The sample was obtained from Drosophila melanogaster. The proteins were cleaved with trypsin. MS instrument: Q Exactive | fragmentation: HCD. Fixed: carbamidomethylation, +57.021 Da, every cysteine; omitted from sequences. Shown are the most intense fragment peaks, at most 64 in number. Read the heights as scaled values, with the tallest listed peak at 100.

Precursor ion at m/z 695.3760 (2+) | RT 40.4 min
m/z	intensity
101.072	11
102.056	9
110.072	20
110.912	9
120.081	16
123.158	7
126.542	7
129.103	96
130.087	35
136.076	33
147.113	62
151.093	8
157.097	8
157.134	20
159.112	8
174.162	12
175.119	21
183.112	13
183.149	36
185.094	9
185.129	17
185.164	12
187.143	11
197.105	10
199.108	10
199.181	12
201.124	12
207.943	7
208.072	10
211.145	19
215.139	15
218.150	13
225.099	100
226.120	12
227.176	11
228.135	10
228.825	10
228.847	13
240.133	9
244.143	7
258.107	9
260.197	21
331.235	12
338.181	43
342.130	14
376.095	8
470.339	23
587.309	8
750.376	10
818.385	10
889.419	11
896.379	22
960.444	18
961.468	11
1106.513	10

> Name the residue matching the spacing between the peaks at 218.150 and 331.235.
The two peaks differ by 113.085; this matches leucine or isoleucine (L/I), residue mass 113.084.

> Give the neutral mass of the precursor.
Applying (m/z − 1.00728) × 2 yields 1388.737 Da.

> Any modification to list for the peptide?
None.

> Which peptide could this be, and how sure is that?
KQDTMVDAAVLAK (confidence 0.99)

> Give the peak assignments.
101.072 = Imm-Q, 129.103 = y1-H2O+, 130.087 = y1-NH3+, 147.113 = y1+, 201.124 = y2-NH3+, 218.150 = y2+, 240.133 = b2-NH3+, 331.235 = y3+, 818.385 = b7+, 889.419 = b8+, 960.444 = b9+

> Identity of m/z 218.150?
m/z 218.150, ion y2+, the last 2 residues (AK), charge 1+.

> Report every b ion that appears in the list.
b7, b8 and b9.